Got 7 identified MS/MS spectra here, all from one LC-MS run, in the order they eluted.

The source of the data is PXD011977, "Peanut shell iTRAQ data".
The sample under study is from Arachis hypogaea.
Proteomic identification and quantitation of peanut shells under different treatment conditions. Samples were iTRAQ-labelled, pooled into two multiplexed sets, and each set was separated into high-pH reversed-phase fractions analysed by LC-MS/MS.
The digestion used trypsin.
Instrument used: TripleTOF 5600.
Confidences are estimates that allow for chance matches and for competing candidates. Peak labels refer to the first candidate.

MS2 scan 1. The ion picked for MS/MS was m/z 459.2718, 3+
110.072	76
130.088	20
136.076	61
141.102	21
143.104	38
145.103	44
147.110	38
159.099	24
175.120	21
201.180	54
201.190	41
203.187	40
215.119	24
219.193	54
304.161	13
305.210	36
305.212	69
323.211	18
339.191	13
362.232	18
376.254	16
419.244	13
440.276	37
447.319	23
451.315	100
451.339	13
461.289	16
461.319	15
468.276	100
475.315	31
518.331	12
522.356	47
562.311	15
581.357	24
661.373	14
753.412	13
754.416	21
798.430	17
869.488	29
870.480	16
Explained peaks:
451.315 y1 +K[iTRAQ8plex]
522.356 y2 +A
468.276 b1 +[iTRAQ8plex]-Y
581.357 b2 +L
753.412 b4 +GD
440.276 a1
136.076 immonium Y
305.212 tag ion
Possible identities:
#1 [iTRAQ8plex]-YLGDTAK[iTRAQ8plex]: very strong, 99%
Molecular formula: C48[13C]14H102N14[15N]2O18

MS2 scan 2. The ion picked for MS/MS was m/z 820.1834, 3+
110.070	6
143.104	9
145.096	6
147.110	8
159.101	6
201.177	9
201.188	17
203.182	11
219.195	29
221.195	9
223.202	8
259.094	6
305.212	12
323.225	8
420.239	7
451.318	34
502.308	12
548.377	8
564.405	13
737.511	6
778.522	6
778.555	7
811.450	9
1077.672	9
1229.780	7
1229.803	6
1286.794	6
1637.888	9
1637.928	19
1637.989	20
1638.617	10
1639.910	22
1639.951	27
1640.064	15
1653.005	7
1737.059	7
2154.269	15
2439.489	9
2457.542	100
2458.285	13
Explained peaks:
451.318 y1 +K[iTRAQ8plex]
564.405 y2 +L
778.522 y4 +TL
737.511 b1 +[iTRAQ8plex]-K[iTRAQ8plex]
502.308 b3^2 +HE
1229.780 b5 +IL
1286.794 b6 +G
110.070 immonium H
305.212 tag ion
Possible identities:
#1 [iTRAQ8plex]-K[iTRAQ8plex]HEILGLSGHTLLK[iTRAQ8plex]: very strong, 99%
Molecular formula: C91[13C]21H192N29[15N]3O28

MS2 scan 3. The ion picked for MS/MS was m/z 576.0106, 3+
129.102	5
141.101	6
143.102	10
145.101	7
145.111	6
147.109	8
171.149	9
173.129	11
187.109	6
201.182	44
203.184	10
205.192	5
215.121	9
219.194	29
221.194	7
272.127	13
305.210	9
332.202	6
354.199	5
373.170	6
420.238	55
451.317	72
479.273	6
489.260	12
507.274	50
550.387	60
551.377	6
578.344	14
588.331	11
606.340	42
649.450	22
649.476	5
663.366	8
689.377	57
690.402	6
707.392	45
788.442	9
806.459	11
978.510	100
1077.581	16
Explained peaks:
451.317 y1 +K[iTRAQ8plex]
550.387 y2 +V
649.450 y3 +V
420.238 b1 +[iTRAQ8plex]-D
507.274 b2 +S
606.340 b3 +V
707.392 b4 +T
806.459 b5 +V
978.510 b7 +GD
1077.581 b8 +V
489.260 b2-H2O
588.331 b3-H2O
689.377 b4-H2O
788.442 b5-H2O
479.273 a2
578.344 a3
187.109 SV internal
272.127 VGD internal
373.170 TVGD internal
Possible identities:
#1 [iTRAQ8plex]-DSVTVGDVVVK[iTRAQ8plex]: very strong, 99%
Molecular formula: C62[13C]14H132N18[15N]2O24

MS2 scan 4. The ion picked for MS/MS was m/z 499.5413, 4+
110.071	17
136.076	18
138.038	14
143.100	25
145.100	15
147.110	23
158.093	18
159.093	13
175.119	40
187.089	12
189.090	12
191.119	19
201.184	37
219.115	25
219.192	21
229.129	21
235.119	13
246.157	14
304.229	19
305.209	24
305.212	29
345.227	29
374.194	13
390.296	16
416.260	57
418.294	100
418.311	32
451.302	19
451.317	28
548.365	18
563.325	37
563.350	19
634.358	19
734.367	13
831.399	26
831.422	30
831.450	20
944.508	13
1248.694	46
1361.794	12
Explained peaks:
175.119 y1 +R
246.157 y2 +A
345.227 y3 +V
416.260 y4 +A
563.325 y5 +F
634.358 y6 +A
418.294 b1 +[iTRAQ8plex]-L
1248.694 b8
1361.794 b9 +L
158.093 y1-NH3
229.129 y2-NH3
390.296 a1
235.119 PH internal
110.071 immonium H
305.212 tag ion
Possible identities:
#1 [iTRAQ8plex]-LPHRPVEDLAFAVAR: very strong, 99%
Molecular formula: C84[13C]7H147N26[15N]O23

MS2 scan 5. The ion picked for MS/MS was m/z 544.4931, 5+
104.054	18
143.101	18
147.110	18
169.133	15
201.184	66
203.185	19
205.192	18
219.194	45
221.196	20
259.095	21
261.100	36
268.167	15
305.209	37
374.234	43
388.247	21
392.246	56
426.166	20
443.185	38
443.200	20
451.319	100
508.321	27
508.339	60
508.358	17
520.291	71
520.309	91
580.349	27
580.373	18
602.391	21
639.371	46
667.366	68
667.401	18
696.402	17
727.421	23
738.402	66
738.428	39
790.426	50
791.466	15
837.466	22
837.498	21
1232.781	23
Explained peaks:
451.319 y1 +K[iTRAQ8plex]
508.339 y2 +G
639.371 y3 +M
696.402 y4 +G
520.309 b2 +[iTRAQ8plex]-TN
667.366 b3 +F
738.402 b4 +A
837.466 b5 +V
268.167 AVP internal
443.185 PSGSN internal
104.054 immonium M
305.209 tag ion
Possible identities:
#1 [iTRAQ8plex]-TNFAVPSGSNPVAIDFTGMGK[iTRAQ8plex]: strong, 90%
Molecular formula: C107[13C]14H192N30[15N]2O36S

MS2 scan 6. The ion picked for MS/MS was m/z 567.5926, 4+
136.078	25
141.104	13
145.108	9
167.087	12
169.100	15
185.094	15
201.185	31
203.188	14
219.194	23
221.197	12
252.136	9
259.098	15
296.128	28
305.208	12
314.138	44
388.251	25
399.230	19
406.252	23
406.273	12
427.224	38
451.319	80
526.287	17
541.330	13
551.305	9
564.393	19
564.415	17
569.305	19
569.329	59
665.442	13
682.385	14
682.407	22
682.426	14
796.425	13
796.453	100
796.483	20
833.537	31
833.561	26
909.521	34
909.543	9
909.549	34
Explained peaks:
451.319 y1 +K[iTRAQ8plex]
564.393 y2 +L
665.442 y3 +T
833.537 y5 +PA
406.252 b1 +[iTRAQ8plex]-T
569.329 b2 +Y
682.407 b3 +L
796.453 b4 +N
909.543 b5 +L
551.305 b2-H2O
541.330 a2
526.287 PSEIV internal
136.078 immonium Y
Possible identities:
#1 [iTRAQ8plex]-TYLNLPSEIVPATLK[iTRAQ8plex]: very strong, 99%
Molecular formula: C91[13C]14H175N23[15N]2O29

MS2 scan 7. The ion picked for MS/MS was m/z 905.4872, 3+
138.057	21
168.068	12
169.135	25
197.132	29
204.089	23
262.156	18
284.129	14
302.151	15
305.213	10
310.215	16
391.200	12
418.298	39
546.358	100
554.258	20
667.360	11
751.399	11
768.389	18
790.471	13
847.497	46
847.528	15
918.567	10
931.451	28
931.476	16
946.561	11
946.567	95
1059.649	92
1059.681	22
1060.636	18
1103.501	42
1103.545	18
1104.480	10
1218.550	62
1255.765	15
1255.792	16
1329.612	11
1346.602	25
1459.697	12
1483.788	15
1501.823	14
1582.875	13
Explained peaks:
262.156 y2 +SR
391.200 y3 +E
554.258 y4 +Y
768.389 y6 +TL
931.451 y7 +Y
1103.501 y9 +GD
1218.550 y10 +D
1346.602 y11 +Q
1459.697 y12 +I
418.298 b1 +[iTRAQ8plex]-L
546.358 b2 +Q
790.471 b4 +PF
847.497 b5 +G
946.567 b6 +V
1059.649 b7 +L
1255.765 b9 +PV
918.567 a6
302.151 PFG internal
310.215 VLP internal
305.213 tag ion
Possible identities:
#1 [iTRAQ8plex]-LQPFGVLPVIQDGDYTLYESR: very strong, 99%
Molecular formula: C118[13C]7H192N29[15N]O37